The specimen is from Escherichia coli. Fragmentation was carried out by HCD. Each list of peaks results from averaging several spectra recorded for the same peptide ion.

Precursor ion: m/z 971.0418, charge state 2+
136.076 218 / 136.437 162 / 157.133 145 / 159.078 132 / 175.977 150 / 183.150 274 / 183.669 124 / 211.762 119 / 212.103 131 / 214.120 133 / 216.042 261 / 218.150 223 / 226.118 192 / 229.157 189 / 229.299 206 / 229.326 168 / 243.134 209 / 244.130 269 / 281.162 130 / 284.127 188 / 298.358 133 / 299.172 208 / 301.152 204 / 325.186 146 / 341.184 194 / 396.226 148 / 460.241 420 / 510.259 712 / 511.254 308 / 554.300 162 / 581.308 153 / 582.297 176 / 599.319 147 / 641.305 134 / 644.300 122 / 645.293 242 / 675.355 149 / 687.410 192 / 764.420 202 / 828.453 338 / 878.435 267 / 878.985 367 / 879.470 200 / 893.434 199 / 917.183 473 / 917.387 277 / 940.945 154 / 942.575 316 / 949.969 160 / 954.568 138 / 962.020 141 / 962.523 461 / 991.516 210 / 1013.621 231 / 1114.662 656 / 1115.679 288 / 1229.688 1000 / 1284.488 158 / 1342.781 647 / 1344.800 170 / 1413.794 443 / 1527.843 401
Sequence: LATGANALDTAAAIRAELAK
Certainty: confident
Mods: none; Formula: C83H145N25O28; Calculated monoisotopic mass: 1940.0691 Da; Share of listed intensity explained: 59%; Bonds covered: 11 of 19; Protein's organism: Escherichia coli
Annotated peaks: 157.13: a2; 159.08: internal TG; 214.12: internal AAA; 218.15: y2; 226.12: internal TAA-H2O; 243.13: internal EL; 244.13: internal TAA; 299.17: internal NAL; 301.15: internal ATGA; 325.19: b4-H2O; 396.23: b5-H2O; 510.26: b6-H2O; 511.25: b6-NH3; 581.31: b7-H2O; 582.30: b7-NH3; 599.32: b7; 687.41: y6; 764.42: y15 2+; 828.45: y17 2+; 878.99: y18 2+; 942.58: y9; 962.02: parent-H2O 2+; 962.52: parent-NH3 2+; 1013.62: y10; 1114.66: y11; 1115.68: y11 M+1; 1229.69: y12; 1342.78: y13; 1413.79: y14; 1527.84: y15